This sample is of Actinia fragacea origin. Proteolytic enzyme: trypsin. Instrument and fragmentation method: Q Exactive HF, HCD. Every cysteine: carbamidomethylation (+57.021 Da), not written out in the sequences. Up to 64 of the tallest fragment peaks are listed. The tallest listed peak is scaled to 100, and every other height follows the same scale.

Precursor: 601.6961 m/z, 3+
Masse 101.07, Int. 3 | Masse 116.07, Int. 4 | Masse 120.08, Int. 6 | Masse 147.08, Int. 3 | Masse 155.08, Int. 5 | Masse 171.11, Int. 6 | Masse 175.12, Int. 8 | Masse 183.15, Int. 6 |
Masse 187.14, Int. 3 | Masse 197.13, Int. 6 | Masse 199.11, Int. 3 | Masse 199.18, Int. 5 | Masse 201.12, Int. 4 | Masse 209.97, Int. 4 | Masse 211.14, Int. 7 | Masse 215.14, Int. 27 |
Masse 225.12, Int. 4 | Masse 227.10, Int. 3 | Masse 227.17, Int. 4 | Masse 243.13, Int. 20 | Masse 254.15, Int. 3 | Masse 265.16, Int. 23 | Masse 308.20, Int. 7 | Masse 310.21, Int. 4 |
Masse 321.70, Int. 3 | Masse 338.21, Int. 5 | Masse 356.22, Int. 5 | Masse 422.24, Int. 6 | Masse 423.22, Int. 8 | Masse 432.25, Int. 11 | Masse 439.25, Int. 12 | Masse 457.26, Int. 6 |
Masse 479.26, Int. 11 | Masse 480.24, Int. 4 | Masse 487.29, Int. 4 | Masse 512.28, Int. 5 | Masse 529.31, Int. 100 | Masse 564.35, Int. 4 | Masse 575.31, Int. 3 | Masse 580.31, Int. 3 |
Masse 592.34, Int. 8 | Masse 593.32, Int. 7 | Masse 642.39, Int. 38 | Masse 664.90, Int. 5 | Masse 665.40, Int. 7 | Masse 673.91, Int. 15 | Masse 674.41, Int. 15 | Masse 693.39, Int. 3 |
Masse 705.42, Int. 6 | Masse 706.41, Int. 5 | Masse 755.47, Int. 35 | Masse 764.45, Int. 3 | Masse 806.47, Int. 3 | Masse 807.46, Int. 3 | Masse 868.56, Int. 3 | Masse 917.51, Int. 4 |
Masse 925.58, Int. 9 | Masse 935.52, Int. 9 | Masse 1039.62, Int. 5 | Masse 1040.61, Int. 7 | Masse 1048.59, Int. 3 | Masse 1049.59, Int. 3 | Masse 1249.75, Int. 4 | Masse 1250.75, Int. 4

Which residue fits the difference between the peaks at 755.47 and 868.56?
gap=113.09; residue=leucine or isoleucine (L/I); residue mass=113.08

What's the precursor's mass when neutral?
With 1.00728 as the proton mass, (m/z − 1.00728) × 3 = 1802.066 Da.

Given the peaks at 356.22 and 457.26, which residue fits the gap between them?
With a residue mass of 101.05, threonine (T) matches the gap of 101.04.

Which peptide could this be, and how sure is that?
ELITPPLNGLILPGVTR, probability 99%

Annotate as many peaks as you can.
{"175.12": "y1+", "432.25": "y4+", "529.31": "y5+", "265.16": "y5++", "642.39": "y6+", "321.70": "y6++", "755.47": "y7+", "868.56": "y8+", "925.58": "y9+", "1039.62": "y10+", "1249.75": "y12+", "673.91": "y13++", "243.13": "b2+", "356.22": "b3+", "457.26": "b4+", "764.45": "b7+", "935.52": "b9+", "1048.59": "b10+", "512.28": "y5-NH3+", "664.90": "y13-H2O++", "665.40": "y13-NH3++", "225.12": "b2-H2O+", "338.21": "b3-H2O+", "439.25": "b4-H2O+", "917.51": "b9-H2O+", "215.14": "a2+", "155.08": "internal PG", "171.11": "internal GL", "183.15": "internal PL-CO", "199.11": "internal TP", "199.18": "internal LI-CO", "201.12": "internal VT", "211.14": "internal PL", "227.17": "internal LI", "254.15": "internal PGV", "308.20": "internal PPL", "422.24": "internal PPLN", "479.26": "internal PPLNG", "592.34": "internal PPLNGL", "674.41": "y13++ M+1", "1250.75": "y12+ M+1"}

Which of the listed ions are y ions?
y1, y4, y5, y6, y7, y8, y9, y10, y12 and y13.